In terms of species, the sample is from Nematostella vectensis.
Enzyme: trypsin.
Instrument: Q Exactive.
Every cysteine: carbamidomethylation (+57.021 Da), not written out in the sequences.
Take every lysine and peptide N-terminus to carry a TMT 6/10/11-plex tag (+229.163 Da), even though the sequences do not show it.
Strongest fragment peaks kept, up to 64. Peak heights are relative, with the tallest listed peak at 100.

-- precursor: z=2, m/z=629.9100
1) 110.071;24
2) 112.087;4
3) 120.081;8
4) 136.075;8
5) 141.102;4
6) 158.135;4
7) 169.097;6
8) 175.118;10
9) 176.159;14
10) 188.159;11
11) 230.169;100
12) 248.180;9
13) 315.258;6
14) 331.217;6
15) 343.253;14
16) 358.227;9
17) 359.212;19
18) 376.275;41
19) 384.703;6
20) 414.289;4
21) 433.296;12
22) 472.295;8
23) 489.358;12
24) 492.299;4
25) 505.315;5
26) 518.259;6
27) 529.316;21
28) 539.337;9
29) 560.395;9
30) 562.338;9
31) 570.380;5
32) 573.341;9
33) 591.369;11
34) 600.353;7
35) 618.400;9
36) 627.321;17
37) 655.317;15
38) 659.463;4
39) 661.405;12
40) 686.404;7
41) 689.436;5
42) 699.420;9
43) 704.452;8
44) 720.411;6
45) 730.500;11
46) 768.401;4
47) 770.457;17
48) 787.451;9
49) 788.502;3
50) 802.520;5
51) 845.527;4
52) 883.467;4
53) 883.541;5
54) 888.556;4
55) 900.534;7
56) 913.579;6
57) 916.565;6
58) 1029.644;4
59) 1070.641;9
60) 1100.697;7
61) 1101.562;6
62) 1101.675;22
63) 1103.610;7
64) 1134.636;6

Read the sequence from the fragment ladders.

The neutral mass of the precursor (m/z 629.9100, 2+) is 1257.805 Da.

y series | from C-terminus | start H2O + H+ (19.018):
y1 376.275: +357.257 = K(+229.16)
y2 489.358: +113.083 = L/I
y3 560.395: +71.037 = A
y4 659.463: +99.068 = V
y5 730.500: +71.037 = A
y6 845.527: +115.027 = D
y7 916.565: +71.038 = A
How far from the last y ion to MH+? 342.25 = L/I with the terminal +229.16

Series: b; read from: N-terminus; start: a proton (1.007):
b1 343.253: +342.246 = L/I with the terminal +229.16
b2 414.289: +71.036 = A
b3 529.316: +115.027 = D
b4 600.353: +71.037 = A
b5 699.420: +99.067 = V
b6 770.457: +71.037 = A
b7 883.541: +113.084 = L/I
From the last b ion to the whole peptide (MH+ - H2O): 357.26 = K(+229.16)

The peptide LADAVAIK is the match, with a theoretical mass of 1257.806 Da. The masses do not tell L from I, so that choice is not read from the ladders.

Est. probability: 99%
Peaks accounted for:
* 230.169 = intact tag
* 315.258 = a1
* 343.253 = b1
* 376.275 = y1
* 414.289 = b2
* 489.358 = y2
* 529.316 = b3
* 560.395 = y3
* 600.353 = b4
* 659.463 = y4
* 699.420 = b5
* 730.500 = y5
* 770.457 = b6
* 845.527 = y6
* 883.541 = b7
* 916.565 = y7